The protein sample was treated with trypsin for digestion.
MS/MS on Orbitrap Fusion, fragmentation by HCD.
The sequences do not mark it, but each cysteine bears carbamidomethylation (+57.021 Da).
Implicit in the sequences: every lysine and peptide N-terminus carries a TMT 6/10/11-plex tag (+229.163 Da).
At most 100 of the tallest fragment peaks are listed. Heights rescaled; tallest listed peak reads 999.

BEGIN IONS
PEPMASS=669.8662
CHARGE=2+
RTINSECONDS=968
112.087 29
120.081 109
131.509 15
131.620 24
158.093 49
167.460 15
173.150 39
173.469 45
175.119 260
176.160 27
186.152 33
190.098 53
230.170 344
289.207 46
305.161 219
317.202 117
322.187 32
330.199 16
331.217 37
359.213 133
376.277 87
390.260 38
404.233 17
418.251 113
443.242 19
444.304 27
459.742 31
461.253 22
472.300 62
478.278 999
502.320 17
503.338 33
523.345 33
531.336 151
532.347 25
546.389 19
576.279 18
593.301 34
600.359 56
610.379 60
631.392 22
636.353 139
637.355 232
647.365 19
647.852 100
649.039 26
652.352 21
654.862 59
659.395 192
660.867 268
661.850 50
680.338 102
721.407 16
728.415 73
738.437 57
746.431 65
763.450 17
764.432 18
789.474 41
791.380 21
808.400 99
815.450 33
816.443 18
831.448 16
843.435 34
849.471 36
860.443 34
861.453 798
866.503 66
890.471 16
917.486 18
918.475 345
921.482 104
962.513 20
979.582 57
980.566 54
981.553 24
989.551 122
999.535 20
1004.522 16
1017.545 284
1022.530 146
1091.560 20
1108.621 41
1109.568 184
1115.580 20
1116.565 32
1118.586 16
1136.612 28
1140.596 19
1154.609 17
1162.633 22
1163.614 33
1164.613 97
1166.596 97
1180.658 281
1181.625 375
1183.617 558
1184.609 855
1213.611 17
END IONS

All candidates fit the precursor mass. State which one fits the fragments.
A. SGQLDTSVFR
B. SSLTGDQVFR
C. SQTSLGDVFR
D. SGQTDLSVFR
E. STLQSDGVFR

Select E (STLQSDGVFR). Match counts for b and y ions: 8 for A, 8 for B, 9 for C, 8 for D and 17 for E.

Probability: 99%
Fragment annotation: 112.087 is Imm-R-NH3; 120.081 is Imm-F; 158.093 is y1-NH3; 175.119 is y1; 230.170 is intact tag; 289.207 is a1; 305.161 is y2-NH3; 317.202 is b1; 322.187 is y2; 390.260 is a2; 404.233 is y3-NH3; 418.251 is b2; 461.253 is y4-NH3; 478.278 is y4; 503.338 is a3; 531.336 is b3; 576.279 is y5-NH3; 593.301 is y5; 659.395 is b4; 660.867 is p-H2O^2; 680.338 is y6; 728.415 is b5-H2O; 746.431 is b5; 808.400 is y7; 843.435 is b6-H2O; 861.453 is b6; 918.475 is b7; 921.482 is y8; 989.551 is a8; 999.535 is b8-H2O; 1004.522 is y9-H2O; 1017.545 is b8; 1022.530 is y9; 1136.612 is a9; 1164.613 is b9